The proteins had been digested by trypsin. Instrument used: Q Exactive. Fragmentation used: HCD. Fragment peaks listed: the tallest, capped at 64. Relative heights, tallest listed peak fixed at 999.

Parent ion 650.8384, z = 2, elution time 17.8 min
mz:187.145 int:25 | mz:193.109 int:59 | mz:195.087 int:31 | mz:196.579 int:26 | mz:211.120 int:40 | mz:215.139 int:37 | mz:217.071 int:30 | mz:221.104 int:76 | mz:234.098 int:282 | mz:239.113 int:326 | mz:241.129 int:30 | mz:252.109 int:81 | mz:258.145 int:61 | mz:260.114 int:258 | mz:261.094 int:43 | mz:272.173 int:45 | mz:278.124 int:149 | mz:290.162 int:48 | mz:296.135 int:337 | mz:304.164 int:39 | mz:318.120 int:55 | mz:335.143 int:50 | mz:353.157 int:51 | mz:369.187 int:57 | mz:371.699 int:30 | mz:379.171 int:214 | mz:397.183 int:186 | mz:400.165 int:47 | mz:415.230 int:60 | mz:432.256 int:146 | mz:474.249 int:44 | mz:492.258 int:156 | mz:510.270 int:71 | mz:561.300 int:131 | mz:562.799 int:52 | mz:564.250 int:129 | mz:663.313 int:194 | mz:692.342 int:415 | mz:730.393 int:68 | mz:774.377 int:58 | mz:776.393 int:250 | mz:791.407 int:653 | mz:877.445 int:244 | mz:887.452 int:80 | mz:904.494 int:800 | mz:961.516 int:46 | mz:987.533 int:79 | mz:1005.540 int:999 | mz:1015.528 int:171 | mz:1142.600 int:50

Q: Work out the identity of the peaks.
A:
| m/z | ion |
|---|---|
| 432.256 | y3 +REK |
| 561.300 | y4 +E |
| 692.342 | y5 +M |
| 791.407 | y6 +V |
| 904.494 | y7 +L |
| 1005.540 | y8 +T |
| 1142.600 | y9 +H |
| 296.135 | b3 +GTH |
| 397.183 | b4 +T |
| 510.270 | b5 +L |
| 258.145 | y2-18 |
| 415.230 | y3-17 |
| 774.377 | y6-17 |
| 987.533 | y8-18 |
| 562.799 | y9-18(2+) |
| 278.124 | b3-18 |
| 379.171 | b4-18 |
| 492.258 | b5-18 |
| 369.187 | a4 |
| 187.145 | int. TL-28 |
| 211.120 | int. TH-28 |
| 215.139 | int. TL |
| 221.104 | int. TH-18 |
| 239.113 | int. TH |

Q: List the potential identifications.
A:
* GTHTLVMEREK: near certain

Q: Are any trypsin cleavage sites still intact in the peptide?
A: 1 left uncut: after R9.

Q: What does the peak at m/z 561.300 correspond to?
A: The peak at m/z 561.300 comes from y4, that is, the last 4 residues (EREK), charge 1+.

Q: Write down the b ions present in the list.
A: b3, b4 and b5.